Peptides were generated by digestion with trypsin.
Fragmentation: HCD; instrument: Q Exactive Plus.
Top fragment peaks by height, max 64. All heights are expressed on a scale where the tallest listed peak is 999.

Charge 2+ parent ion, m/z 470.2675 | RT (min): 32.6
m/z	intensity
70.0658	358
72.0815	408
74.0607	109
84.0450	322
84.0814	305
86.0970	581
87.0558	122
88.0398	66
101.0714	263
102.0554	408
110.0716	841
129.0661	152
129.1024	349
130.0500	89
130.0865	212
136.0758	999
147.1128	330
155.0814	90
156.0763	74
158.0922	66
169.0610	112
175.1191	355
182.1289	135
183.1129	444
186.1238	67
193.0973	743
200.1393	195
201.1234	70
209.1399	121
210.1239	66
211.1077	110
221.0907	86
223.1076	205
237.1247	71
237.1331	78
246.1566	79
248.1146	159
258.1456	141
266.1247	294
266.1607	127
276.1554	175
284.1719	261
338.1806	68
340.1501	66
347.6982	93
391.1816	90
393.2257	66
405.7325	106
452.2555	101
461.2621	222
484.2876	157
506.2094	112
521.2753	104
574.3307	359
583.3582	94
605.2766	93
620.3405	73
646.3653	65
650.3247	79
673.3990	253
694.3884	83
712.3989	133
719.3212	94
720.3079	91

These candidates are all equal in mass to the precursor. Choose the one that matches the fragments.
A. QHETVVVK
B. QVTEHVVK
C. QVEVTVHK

Candidate C: QVEVTVHK. Series b and y, matched ions: 2 for A, 2 for B and 5 for C.

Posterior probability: 99%
Peak assignments:
72.0815 imm V
74.0607 imm T
84.0450 imm E-H2O
84.0814 imm K-NH3
101.0714 a1
102.0554 imm E
110.0716 imm H
129.1024 y1-H2O
130.0865 y1-NH3
147.1128 y1
200.1393 a2
210.1239 b2-H2O
211.1077 b2-NH3
266.1607 y2-H2O
284.1719 y2
338.1806 internal-TVH
340.1501 b3-NH3
347.6982 y6-H2O++
461.2621 precursor-H2O++
484.2876 y4
583.3582 y5
694.3884 y6-H2O
712.3989 y6